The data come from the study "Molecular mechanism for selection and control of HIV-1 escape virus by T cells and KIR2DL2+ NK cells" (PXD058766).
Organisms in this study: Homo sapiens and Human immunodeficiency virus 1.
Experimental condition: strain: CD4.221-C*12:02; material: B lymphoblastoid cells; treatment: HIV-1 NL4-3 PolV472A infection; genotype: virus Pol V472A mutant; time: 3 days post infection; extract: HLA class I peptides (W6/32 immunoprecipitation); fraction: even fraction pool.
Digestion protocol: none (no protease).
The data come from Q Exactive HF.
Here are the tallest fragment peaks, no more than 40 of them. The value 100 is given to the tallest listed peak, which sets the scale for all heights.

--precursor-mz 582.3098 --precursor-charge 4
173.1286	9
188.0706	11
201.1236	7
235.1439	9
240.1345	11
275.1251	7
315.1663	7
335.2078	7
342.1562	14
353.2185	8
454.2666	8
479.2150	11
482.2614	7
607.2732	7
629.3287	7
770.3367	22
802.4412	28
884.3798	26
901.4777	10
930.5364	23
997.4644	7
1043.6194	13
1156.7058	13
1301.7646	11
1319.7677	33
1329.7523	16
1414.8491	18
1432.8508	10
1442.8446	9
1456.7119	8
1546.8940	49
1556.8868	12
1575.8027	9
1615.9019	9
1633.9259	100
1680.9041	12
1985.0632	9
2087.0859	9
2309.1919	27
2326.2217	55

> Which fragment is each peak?
- y2 +HW, 342.1562
- y3 +H, 479.2150
- y4 +Q, 607.2732
- y5 +Y, 770.3367
- y6 +N, 884.3798
- y7 +L, 997.4644
- y11, 1456.7119
- y16, 2087.0859
- b2 +(-17.03)-QK, 240.1345
- b3 +L, 353.2185
- b4 +E, 482.2614
- b5 +F, 629.3287
- b5++, 315.1663
- b11, 1329.7523
- b12 +L, 1442.8446
- b13 +N, 1556.8868
- b16 +YQH, 1985.0632
- b3-H2O, 335.2078
- a4, 454.2666
- a11, 1301.7646
- a12, 1414.8491
- prec, 2326.2217

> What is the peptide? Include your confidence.
(-17.03)-QKLEFLKKSMLLNYQHHW - 0.99
Likely also present: ISNIYLIKGSALRGEL, 3+, precursor 583.01. Ions: b2 201.1236, y8 802.4412, y9 930.5364, y10 1043.6194, y11 1156.7058, y12 1319.7677, y13 1432.8508, y14 1546.8940, y15 1633.9259